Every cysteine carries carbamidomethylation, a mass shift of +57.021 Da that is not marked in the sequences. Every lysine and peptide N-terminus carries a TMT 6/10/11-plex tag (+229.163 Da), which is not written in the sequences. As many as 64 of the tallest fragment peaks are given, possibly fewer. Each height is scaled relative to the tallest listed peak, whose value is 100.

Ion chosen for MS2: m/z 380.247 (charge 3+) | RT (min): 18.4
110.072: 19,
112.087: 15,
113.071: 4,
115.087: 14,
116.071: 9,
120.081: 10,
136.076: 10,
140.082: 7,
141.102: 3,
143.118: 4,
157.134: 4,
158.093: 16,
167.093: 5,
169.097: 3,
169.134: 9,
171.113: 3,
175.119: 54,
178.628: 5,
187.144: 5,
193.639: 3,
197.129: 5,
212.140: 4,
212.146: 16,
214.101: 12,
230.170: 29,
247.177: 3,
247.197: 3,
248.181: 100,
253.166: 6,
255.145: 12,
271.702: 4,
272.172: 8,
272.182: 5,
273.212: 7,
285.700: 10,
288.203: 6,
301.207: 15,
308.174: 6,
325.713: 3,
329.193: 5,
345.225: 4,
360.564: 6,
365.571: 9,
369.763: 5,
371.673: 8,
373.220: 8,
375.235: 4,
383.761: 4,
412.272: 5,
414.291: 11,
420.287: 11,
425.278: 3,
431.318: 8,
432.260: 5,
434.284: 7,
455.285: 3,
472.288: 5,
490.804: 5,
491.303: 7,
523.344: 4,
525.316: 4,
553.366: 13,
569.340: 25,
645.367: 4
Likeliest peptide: ALRPVTPR
Est. probability: 99%
Alternatives: -
PTMs: only the fixed ones
Calculated monoisotopic mass: 1137.7185 Da
Measured neutral mass: 1137.719 Da
Annotation: {"R-NH3 immonium": 112.09, "y1-NH3": 158.09, "y1": 175.12, "tag ion": 230.17, "y2-NH3": 255.15, "y2": 272.17, "a1": 273.21, "b3++": 285.70, "b1": 301.21, "b4-NH3++": 325.71, "y3": 373.22, "b5++": 383.76, "b2": 414.29, "b6-H2O++": 425.28, "b6++": 434.28, "y4": 472.29, "b3-NH3": 553.37, "y5": 569.34}

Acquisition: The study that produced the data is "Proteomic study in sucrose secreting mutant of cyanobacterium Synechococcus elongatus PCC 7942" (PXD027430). Material from Synechococcus elongatus PCC 7942 = FACHB-805 was analysed. Proteomic analysis of a Synechococcus elongatus PCC 7942 strain engineered for inducible sucrose secretion, to see how sucrose export changes the proteome. Samples were TMT-labelled and pooled, so the single run holds several conditions mixed together. The sample: strain: PCC 7942. Enzyme used for proteolysis: trypsin. Mass spectrometer used: Q Exactive HF.